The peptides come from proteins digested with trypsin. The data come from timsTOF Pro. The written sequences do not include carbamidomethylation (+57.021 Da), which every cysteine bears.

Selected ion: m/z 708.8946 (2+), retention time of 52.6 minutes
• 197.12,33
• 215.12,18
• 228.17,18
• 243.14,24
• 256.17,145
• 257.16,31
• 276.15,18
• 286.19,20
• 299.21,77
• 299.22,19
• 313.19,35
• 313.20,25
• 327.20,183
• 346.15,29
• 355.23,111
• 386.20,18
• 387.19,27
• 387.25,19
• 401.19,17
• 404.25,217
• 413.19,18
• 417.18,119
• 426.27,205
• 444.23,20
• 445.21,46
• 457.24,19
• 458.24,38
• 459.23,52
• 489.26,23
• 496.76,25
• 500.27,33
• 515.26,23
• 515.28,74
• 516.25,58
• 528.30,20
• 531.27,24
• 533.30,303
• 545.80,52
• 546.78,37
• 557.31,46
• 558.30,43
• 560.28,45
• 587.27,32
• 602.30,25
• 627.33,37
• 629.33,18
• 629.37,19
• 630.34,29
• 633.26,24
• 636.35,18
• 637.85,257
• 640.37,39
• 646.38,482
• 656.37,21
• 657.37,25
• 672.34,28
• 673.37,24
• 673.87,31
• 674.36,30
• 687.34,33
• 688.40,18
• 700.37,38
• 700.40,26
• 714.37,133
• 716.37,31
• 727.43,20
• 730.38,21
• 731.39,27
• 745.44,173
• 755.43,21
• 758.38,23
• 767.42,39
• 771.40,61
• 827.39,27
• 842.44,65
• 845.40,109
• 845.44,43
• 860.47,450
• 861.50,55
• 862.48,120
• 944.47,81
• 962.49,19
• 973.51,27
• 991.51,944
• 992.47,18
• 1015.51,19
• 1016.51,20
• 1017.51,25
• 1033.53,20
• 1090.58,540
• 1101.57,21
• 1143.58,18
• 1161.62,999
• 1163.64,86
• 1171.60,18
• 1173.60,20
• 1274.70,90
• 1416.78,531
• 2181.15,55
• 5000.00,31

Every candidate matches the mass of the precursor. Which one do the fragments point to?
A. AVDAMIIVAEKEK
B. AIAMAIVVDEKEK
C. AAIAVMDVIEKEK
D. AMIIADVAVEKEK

C, i.e. AAIAVMDVIEKEK. Matched b and y fragment ions: 5 for A, 7 for B, 19 for C and 5 for D.

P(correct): 99%
Assigned peaks: a3 at 228.17, int IE at 243.14, b3 at 256.17, y2 at 276.15, a4 at 299.21, b4 at 327.20, int VMD at 346.15, int AIAV at 355.23, int EKE at 387.19, y3 at 404.25, int AVMD at 417.18, b5 at 426.27, int VMDV at 445.21, y4-H2O at 515.28, y4 at 533.30, y9++ at 545.80, b6 at 557.31, b12-NH3++ at 627.33, y11-NH3++ at 629.33, y11++ at 637.85, y5 at 646.38, b7 at 672.34, y12++ at 673.37, y12++ isotope at 673.87, parent-NH3++ at 700.37, y6-H2O at 727.43, y6 at 745.44, b8 at 771.40, y7 at 860.47, y8-H2O at 973.51, y8 at 991.51, y9 at 1090.58, y10 at 1161.62, y11 at 1274.70, parent at 1416.78